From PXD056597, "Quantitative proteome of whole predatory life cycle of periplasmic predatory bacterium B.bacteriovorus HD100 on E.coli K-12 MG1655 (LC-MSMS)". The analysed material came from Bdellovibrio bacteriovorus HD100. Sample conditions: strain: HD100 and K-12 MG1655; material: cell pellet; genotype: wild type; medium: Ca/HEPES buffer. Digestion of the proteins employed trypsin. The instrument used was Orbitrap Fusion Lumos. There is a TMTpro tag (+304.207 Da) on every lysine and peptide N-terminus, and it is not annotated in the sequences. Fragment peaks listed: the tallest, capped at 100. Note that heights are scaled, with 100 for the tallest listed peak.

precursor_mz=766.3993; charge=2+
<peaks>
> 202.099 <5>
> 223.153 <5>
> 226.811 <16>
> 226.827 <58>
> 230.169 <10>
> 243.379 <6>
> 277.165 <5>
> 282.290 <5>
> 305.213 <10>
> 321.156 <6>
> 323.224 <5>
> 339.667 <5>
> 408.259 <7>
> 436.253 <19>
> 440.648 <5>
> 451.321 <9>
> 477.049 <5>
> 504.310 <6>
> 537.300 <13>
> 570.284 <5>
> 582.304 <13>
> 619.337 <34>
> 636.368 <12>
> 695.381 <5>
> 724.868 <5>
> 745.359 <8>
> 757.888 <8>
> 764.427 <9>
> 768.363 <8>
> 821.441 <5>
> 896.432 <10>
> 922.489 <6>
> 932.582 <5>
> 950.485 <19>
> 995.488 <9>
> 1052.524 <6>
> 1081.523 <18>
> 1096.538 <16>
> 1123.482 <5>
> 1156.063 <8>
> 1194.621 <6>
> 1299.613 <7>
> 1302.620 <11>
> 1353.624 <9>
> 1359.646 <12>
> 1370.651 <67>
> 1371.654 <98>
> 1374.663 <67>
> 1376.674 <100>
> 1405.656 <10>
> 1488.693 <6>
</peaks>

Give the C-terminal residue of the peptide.
Arginine [R].

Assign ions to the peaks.
y4 at 582.304; y6 at 768.363; y7 at 896.432; y8 at 995.488; y9 at 1096.538; b1 at 436.253; b2 at 537.300; b3 at 636.368; b4 at 764.427; b5 at 821.441; b6 at 950.485; b7 at 1081.523; b8 at 1194.621; y2-NH3 at 321.156; a1 at 408.259; a6 at 922.489; prec-NH3²⁺ at 757.888; intact tag at 305.213

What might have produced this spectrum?
MTVQGEMIYR (0.99)

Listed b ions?
b1, b2, b3, b4, b5, b6, b7 and b8.